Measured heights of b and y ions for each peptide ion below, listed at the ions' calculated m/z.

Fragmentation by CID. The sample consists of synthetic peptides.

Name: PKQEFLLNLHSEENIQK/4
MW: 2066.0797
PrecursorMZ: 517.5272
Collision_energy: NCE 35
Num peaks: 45
226.155 3 b2+
242.132 1 b4++
251.653 1 y4++
275.171 1 y2+
316.174 8 y5++
328.830 1 y8+++
354.214 4 b3+
366.524 9 y9+++
372.208 11 b6++
388.255 2 y3+
404.539 1 y10+++
407.564 5 b10+++
424.211 2 y7++
428.750 4 b7++
436.575 4 b11+++
442.233 8 y11+++
479.589 6 b12+++
483.256 5 b4+
485.771 4 b8++
492.741 6 y8++
502.298 5 y4+
542.313 1 b9++
549.283 8 y9++
560.618 2 b14+++
598.312 3 b15+++
606.304 26 y10++
610.843 2 b10++
614.651 3 y15+++
630.325 5 b5+
631.341 5 y5+
640.999 2 b16+++
654.359 15 b11++
657.350 5 y16+++
662.846 100 y11++
718.880 1 b12++
719.388 38 y12++
743.409 8 b6+
760.384 2 y6+
783.402 2 b13++
792.923 4 y13++
840.423 8 b14++
847.416 9 y7+
896.965 3 b15++
984.474 2 y8+
985.521 2 y16++

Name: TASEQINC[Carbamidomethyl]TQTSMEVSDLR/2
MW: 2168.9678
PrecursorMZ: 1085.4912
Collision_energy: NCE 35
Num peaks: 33
389.167 2 b4+
403.230 6 y3+
490.262 51 y4+
517.225 7 b5+
589.330 37 y5+
630.309 18 b6+
718.373 54 y6+
744.352 10 b7+
770.840 2 y13++
849.413 38 y7+
891.411 13 y15++
904.383 14 b8+
936.445 64 y8+
955.933 10 y16++
999.449 33 y17++
1005.431 11 b9+
1037.493 79 y9+
1133.489 15 b10+
1165.552 37 y10+
1234.537 17 b11+
1266.599 51 y11+
1321.569 7 b12+
1426.630 50 y12+
1452.609 12 b13+
1540.673 100 y13+
1581.652 12 b14+
1653.757 24 y14+
1680.720 31 b15+
1767.752 6 b16+
1781.816 5 y15+
1882.779 9 b17+
1995.863 5 b18+
1997.890 1 y17+

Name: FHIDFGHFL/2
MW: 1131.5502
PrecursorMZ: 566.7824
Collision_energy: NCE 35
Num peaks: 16
257.126 8 b4++
279.170 16 y2+
285.135 95 b2+
398.219 40 b3+
416.229 4 y3+
427.701 56 b7++
473.251 6 y4+
493.248 37 y8++
501.235 83 b8++
513.246 24 b4+
620.319 26 y5+
660.314 6 b5+
717.336 15 b6+
735.346 42 y6+
848.430 100 y7+
854.394 30 b7+

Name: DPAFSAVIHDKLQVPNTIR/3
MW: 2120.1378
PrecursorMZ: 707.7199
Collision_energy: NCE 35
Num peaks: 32
213.087 3 b2+
284.124 17 b3+
300.677 2 y5++
431.193 12 b4+
470.782 1 y8++
503.294 1 y4+
518.225 6 b5+
534.830 6 y9++
589.262 5 b6+
591.301 5 b11++
592.343 6 y10++
600.346 60 y5+
647.843 12 b12++
660.873 22 y11++
688.330 10 b7+
699.415 16 y6+
717.415 9 y12++
761.407 29 b14++
766.949 19 y13++
801.414 5 b8+
802.468 24 y14++
827.473 16 y7+
845.984 100 y15++
919.518 61 y16++
938.473 4 b9+
940.557 8 y8+
955.036 26 y17++
974.020 2 b18++
1053.500 2 b10+
1068.652 3 y9+
1181.595 2 b11+
1183.679 2 y10+

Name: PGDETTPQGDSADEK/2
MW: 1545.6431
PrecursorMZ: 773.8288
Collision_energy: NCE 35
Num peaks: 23
270.108 10 b3+
276.155 9 y2+
391.182 3 y3+
399.151 13 b4+
462.219 2 y4+
500.199 4 b5+
549.251 19 y5+
601.246 12 b6+
664.278 4 y6+
721.300 14 y7+
826.358 4 b8+
849.358 1 y8+
883.379 1 b9+
946.411 100 y9+
998.406 16 b10+
1047.459 21 y10+
1148.507 14 y11+
1156.475 2 b12+
1271.502 25 b13+
1277.549 3 y12+
1392.576 2 y13+
1400.545 3 b14+
1449.598 1 y14+

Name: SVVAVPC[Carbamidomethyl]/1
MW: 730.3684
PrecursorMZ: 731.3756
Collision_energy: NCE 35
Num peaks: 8
276.101 100 y2+
286.176 4 b3+
357.213 18 b4+
375.170 3 y3+
446.207 2 y4+
456.282 75 b5+
545.275 1 y5+
553.334 2 b6+

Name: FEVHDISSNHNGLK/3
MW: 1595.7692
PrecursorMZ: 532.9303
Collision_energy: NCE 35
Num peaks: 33
159.113 1 y3++
260.197 1 y2+
277.118 20 b2+
284.664 3 y5++
314.640 2 b5++
317.218 2 y3+
341.685 4 y6++
371.182 2 b6++
376.187 6 b3+
385.201 6 y7++
414.698 3 b7++
428.717 6 y8++
431.261 11 y4+
458.214 3 b8++
485.259 15 y9++
513.246 9 b4+
515.235 46 b9++
542.773 8 y10++
568.320 10 y5+
583.765 3 b10++
611.302 59 y11++
628.273 10 b5+
640.786 3 b11++
660.836 100 y12++
669.297 10 b12++
682.363 6 y6+
725.839 28 b13++
741.357 6 b6+
769.395 4 y7+
828.389 2 b7+
856.427 5 y8+
969.511 2 y9+
1084.538 3 y10+

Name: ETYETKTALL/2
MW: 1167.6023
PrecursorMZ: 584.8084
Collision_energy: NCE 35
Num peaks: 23
231.098 9 b2+
245.186 35 y2+
316.223 3 y3+
323.710 2 y6++
376.677 5 b6++
394.161 12 b3+
417.271 12 y4+
427.201 3 b7++
462.719 9 b8++
469.763 33 y8++
519.261 100 b9++
520.287 24 y9++
523.203 12 b4+
545.366 56 y5+
624.251 17 b5+
646.413 83 y6+
752.346 8 b6+
775.456 38 y7+
853.394 3 b7+
924.431 32 b8+
938.519 32 y8+
1037.515 41 b9+
1039.567 5 y9+

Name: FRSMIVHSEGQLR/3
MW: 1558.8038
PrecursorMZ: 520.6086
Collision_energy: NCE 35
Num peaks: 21
175.119 5 y1+
304.177 5 b2+
413.712 36 y7++
416.262 2 y3+
436.234 55 b7++
463.246 7 y8++
473.283 24 y4+
479.750 14 b8++
544.271 10 b9++
572.782 2 b10++
585.308 2 y10++
602.326 29 y5+
628.824 7 y11++
635.333 24 b5+
636.811 14 b11++
689.358 100 y6+
693.353 7 b12++
706.875 10 y12++
734.402 86 b6+
826.417 14 y7+
871.461 2 b7+

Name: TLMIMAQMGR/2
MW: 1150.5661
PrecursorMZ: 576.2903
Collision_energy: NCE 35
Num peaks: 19
175.119 2 y1+
215.139 27 b2+
232.140 11 y2+
346.180 39 b3+
347.162 4 y6++
363.181 23 y3+
459.264 45 b4+
469.224 50 y8++
491.239 37 y4+
525.766 2 y9++
562.277 68 y5+
590.304 14 b5+
661.341 20 b6+
693.317 100 y6+
789.400 17 b7+
806.401 72 y7+
920.440 21 b8+
937.442 91 y8+
977.462 7 b9+

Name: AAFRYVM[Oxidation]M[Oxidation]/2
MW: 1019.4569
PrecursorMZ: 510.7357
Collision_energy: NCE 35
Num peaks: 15
166.053 17 y1+
290.150 3 b3+
313.089 62 y2+
354.695 2 b6++
412.157 15 y3+
428.213 17 b7++
439.699 56 y6++
446.251 18 b4+
475.217 14 y7++
575.220 14 y4+
609.314 15 b5+
708.383 100 b6+
731.321 16 y5+
855.418 92 b7+
878.390 28 y6+

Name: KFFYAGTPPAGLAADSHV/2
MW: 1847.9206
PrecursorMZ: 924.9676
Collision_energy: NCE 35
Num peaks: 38
342.177 4 y3+
423.239 2 b3+
457.204 2 y4+
517.767 2 y11++
528.241 4 y5+
540.779 2 b10++
568.291 3 y12++
569.290 2 b11++
586.302 6 b4+
599.278 4 y6+
657.340 10 b5+
712.362 2 y7+
713.852 1 y15++
714.361 5 b6+
754.383 1 b15++
769.384 8 y8+
787.386 5 y16++
797.899 25 b16++
815.409 43 b7+
840.421 4 y9+
860.920 8 y17++
866.428 26 b17++
912.461 2 b8+
937.474 5 y10+
1034.526 100 y11+
1080.551 4 b10+
1135.574 8 y12+
1137.573 1 b11+
1192.596 22 y13+
1250.657 5 b12+
1263.633 13 y14+
1321.694 4 b13+
1392.731 3 b14+
1426.696 7 y15+
1507.758 10 b15+
1573.765 4 y16+
1594.790 6 b16+
1720.833 1 y17+

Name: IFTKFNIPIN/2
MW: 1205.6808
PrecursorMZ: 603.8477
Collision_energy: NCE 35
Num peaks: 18
246.145 1 y2+
261.160 4 b2+
343.198 68 y3+
362.207 4 b3+
456.282 7 y4+
481.279 6 b8++
490.302 2 b4+
537.821 7 b9++
547.306 3 y9++
570.325 1 y5+
637.371 2 b5+
717.393 3 y6+
751.414 6 b6+
845.488 3 y7+
864.498 100 b7+
946.536 15 y8+
961.551 2 b8+
1074.635 11 b9+

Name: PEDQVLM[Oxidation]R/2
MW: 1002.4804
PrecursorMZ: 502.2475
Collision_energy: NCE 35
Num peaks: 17
175.119 10 y1+
227.103 25 b2+
267.657 1 y4++
322.154 11 y2+
331.686 5 y5++
342.130 21 b3+
389.200 18 y6++
435.238 26 y3+
453.721 11 y7++
470.188 100 b4+
534.307 17 y4+
569.257 11 b5+
662.365 57 y5+
682.341 5 b6+
777.392 70 y6+
829.376 7 b7+
906.435 12 y7+